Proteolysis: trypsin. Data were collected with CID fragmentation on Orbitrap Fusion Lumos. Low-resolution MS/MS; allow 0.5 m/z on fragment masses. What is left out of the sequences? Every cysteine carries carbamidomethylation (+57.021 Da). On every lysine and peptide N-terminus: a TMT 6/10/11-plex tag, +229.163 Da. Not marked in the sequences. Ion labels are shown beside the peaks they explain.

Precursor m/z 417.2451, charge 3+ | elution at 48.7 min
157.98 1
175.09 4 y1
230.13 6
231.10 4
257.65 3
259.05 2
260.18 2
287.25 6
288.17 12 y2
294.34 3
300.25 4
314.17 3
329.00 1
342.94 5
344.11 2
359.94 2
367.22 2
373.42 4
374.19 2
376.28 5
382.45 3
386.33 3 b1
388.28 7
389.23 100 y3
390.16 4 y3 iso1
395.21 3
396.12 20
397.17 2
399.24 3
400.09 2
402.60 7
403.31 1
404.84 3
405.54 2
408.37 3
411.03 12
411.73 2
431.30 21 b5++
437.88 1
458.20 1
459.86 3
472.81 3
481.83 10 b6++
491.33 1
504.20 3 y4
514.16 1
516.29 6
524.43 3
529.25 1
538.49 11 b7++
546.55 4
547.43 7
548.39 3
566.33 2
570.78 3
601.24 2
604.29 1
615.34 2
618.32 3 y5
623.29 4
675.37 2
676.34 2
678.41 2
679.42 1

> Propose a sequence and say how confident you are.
{"RFVNDTLR": 0.98}